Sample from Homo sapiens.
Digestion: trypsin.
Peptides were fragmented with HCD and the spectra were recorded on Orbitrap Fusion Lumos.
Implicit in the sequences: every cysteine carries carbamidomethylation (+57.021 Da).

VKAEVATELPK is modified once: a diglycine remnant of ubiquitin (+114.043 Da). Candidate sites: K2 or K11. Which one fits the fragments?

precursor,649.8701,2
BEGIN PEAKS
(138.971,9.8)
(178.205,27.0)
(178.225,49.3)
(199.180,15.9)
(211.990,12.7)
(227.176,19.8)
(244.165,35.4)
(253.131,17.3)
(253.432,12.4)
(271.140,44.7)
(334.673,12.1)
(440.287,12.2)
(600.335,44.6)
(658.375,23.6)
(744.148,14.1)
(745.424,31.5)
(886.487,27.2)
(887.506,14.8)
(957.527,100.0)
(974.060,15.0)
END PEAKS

The observation of y2+ at 244.165, y8+ at 886.487 and y9+ at 957.527 is consistent with K2 and inconsistent with K11. Site: K2. Peptide: VK(gg)AEVATELPK.

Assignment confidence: 99%
Matched peaks: [(957.53, "y9+"), (600.34, "y10++"), (244.17, "y2+"), (886.49, "y8+"), (658.38, "y6+")]